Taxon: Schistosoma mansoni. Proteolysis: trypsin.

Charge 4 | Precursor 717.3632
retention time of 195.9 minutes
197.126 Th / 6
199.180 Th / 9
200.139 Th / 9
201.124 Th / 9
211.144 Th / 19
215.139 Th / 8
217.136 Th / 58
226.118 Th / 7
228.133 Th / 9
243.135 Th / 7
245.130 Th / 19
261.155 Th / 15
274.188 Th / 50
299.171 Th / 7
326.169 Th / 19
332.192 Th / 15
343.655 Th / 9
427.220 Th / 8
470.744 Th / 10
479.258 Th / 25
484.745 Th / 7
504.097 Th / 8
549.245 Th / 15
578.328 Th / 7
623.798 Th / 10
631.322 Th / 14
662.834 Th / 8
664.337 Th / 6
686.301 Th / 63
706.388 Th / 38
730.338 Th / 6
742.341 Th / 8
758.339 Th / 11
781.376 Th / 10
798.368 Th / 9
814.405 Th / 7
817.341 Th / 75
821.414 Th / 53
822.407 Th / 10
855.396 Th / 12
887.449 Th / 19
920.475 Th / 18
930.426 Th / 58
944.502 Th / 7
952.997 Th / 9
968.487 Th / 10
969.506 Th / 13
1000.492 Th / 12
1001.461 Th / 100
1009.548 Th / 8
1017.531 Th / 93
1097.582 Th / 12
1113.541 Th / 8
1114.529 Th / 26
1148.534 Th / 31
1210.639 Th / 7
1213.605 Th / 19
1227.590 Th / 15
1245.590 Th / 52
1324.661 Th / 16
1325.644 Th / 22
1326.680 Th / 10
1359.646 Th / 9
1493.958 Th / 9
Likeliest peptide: ALLPLDTFSHGILENPFALMHQMDR
ID confidence: fairly confident, 90%
Competing matches: nothing close
Mods: none
Chemical formula: C129H200N34O36S2
Matched intensity: 35%
Peptide ends: one end was not made by the enzyme
Peak identities:
ion	m/z
y4+	549.245
y5+ +H	686.301
y5++	343.655
y6+ +M	817.341
y7+ +L	930.426
y8+ +A	1001.461
y9+ +F	1148.534
y10+ +P	1245.590
y10-H2O+	1227.590
y19-H2O++	1113.541
internal PLD	326.169
internal PLDT	427.220